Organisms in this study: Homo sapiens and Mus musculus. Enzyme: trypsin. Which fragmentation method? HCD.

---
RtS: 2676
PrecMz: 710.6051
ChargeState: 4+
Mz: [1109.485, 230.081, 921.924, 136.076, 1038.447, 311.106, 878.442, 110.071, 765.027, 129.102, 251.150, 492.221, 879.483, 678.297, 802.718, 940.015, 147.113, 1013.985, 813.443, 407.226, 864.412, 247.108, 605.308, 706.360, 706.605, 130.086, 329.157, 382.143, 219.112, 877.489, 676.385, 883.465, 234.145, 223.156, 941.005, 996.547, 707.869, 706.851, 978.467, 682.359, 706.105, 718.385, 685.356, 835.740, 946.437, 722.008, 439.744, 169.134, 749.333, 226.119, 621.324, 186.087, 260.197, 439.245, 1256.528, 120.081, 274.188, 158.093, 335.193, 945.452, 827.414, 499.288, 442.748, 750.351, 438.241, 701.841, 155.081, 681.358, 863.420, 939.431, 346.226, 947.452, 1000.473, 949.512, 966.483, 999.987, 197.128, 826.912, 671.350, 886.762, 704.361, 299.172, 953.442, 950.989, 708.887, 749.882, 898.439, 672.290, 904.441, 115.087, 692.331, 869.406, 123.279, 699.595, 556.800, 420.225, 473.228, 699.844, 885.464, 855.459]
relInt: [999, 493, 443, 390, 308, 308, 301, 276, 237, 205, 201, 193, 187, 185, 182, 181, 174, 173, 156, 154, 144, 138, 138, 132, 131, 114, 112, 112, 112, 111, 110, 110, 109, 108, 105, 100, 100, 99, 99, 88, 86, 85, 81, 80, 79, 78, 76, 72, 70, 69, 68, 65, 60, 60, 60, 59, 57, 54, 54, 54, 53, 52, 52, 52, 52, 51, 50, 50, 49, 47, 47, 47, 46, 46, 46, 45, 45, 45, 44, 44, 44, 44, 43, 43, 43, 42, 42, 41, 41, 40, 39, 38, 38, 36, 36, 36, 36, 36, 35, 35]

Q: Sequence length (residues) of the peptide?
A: The peptide is 24 residues long.

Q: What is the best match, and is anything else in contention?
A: RLQEANMRLEQENDDLAHELVTSK (almost certain, 99%)

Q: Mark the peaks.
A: 147.113: y1+; 234.145: y2+; 335.193: y3+; 676.385: y6+; 813.443: y7+; 407.226: y7++; 442.748: y8++; 499.288: y9++; 556.800: b9++; 621.324: b10++; 685.356: b11++; 749.882: b12++; 864.412: b14++; 921.924: b15++; 978.467: b16++; 1013.985: b17++; 722.008: b18+++; 765.027: b19+++; 802.718: b20+++; 835.740: b21+++; 898.439: b23+++; 129.102: y1-H2O+; 130.086: y1-NH3+; 605.308: y11-H2O++; 706.105: p-H2O++++; 706.360: p-NH3++++; 473.228: internal-ANMR; 110.071: H immonium; 706.605: p-NH3++++ 13C; 706.851: p-NH3++++ 13C2

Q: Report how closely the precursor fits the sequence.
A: Calculated m/z 710.6055 implies an error of -0.6 ppm.

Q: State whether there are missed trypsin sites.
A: 2; cleavage was missed after R1 and R8.

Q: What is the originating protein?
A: Rab GTPase-activating protein 1 (RABGAP1, Q9Y3P9, Homo sapiens), residues 844 to 867 (shared; other genes: 1).